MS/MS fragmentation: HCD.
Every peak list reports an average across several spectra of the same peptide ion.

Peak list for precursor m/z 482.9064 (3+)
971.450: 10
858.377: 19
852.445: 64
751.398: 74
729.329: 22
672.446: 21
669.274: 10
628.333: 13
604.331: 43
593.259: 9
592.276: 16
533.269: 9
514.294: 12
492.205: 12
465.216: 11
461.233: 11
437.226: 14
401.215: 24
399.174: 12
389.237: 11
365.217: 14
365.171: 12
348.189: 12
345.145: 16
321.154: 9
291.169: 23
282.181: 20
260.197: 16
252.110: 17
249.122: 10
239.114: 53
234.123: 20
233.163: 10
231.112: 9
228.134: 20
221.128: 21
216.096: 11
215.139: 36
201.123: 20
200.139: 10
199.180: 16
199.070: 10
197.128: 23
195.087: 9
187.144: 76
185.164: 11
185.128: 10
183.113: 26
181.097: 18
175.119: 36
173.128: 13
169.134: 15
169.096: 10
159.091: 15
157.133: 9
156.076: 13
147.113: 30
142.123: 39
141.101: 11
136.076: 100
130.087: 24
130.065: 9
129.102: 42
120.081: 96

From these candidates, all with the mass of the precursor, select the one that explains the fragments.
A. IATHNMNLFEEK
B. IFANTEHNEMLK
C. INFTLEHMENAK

Answer: C

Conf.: 99%
Identified fragments:
  147.113 y1
  461.233 y4
  592.276 y5
  729.329 y6
  365.171 y6++
  858.377 y7
  971.450 y8
  228.134 b2
  129.102 y1-H2O
  130.087 y1-NH3
  201.123 y2-NH3
  200.139 a2
  120.081 imm. F